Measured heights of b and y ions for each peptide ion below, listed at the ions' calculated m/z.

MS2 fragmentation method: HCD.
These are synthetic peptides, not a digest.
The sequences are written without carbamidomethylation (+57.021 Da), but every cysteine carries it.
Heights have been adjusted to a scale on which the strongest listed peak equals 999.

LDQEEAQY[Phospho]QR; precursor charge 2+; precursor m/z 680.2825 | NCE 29
x:175.119, y:90, ion:y1
x:229.118, y:170, ion:b2
x:303.178, y:160, ion:y2
x:357.177, y:240, ion:b3
x:437.676, y:20, ion:y6++
x:486.219, y:160, ion:b4
x:546.207, y:470, ion:y3
x:566.227, y:160, ion:y8++
x:615.262, y:100, ion:b5
x:623.740, y:60, ion:y9++
x:674.266, y:390, ion:y4
x:686.299, y:40, ion:b6
x:745.303, y:999, ion:y5
x:814.358, y:20, ion:b7
x:874.345, y:549, ion:y6
x:1003.388, y:440, ion:y7
x:1131.447, y:30, ion:y8
x:1246.474, y:140, ion:y9